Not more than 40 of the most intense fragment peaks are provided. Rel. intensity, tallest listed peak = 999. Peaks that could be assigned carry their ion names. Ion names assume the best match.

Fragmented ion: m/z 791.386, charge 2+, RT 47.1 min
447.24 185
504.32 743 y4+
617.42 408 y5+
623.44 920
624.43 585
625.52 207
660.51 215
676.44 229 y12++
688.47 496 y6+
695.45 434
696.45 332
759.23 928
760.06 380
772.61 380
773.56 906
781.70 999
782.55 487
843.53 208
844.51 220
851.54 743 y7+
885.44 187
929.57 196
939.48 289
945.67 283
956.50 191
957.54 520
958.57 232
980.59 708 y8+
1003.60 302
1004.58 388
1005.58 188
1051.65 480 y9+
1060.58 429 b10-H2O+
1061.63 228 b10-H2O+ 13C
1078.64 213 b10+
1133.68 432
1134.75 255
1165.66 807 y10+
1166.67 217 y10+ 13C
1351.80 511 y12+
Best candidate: TESVNAEYALN(deam)EIK
ID confidence: 95%
Mods: deamidation on N11; Monoisotopic mass: 1580.7570 Da; Bonds covered: 8 of 13; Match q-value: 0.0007; Observed mass: 1580.757 Da

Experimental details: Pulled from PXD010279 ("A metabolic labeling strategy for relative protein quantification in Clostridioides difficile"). Sample origin: Clostridioides difficile 630. The sample: strain: 630Δerm; material: cells; extract: cytosolic protein fraction; medium: brain heart infusion (BHI) complex medium; time: late exponential phase; internal standard: 15N-labelled cells grown on 15N-CDCM. Proteins were digested with trypsin. Mass spectrometer: LTQ Orbitrap Velos. Fragmentation method: CID. The fragment scans are low resolution (about ±0.5 m/z).